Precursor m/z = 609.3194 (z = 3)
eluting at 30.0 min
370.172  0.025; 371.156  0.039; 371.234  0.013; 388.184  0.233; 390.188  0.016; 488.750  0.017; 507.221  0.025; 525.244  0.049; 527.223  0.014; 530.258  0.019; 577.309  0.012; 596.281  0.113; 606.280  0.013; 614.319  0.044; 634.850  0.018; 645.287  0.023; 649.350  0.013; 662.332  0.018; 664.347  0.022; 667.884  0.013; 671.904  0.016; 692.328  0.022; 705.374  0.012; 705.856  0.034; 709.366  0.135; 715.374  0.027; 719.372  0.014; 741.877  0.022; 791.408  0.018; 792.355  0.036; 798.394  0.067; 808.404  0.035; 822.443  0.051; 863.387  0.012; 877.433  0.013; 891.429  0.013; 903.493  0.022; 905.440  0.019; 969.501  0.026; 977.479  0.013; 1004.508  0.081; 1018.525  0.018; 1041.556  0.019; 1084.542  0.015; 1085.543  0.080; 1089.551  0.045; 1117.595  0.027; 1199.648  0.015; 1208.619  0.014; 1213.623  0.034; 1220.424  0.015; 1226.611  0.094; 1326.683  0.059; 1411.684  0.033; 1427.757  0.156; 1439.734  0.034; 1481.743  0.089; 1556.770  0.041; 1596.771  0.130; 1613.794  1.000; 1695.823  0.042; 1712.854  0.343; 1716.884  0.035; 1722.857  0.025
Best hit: IVGETGGKDFIIAHPSAN (very strong)
Molecular formula: C81H128N22O26
Calculated mass: 1824.9370 Da
Precursor mass error: -0.4 ppm
Intensity explained: 68%
Backbone bonds with an ion: 11 of 17
Precursor neutral mass: 1824.936 Da
Peaks accounted for: y4-H2O 370.172, y4-NH3 371.156, y4 388.184, y5 525.244, y6 596.281, b7 614.319, y7-NH3 692.328, y14-H2O²⁺ 705.374, y14-NH3²⁺ 705.856, y7 709.366, y16-H2O²⁺ 798.394, y8 822.443, b10 1004.508, y10 1084.542, b11 1117.595, y13 1326.683, y15 1556.770, y16-NH3 1596.771, y16 1613.794, y17-NH3 1695.823, y17 1712.854

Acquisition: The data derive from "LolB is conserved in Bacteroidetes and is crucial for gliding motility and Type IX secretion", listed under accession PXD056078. Sample species: Flavobacterium johnsoniae. Protein digestion was performed with trypsin. Acquired on timsTOF Pro.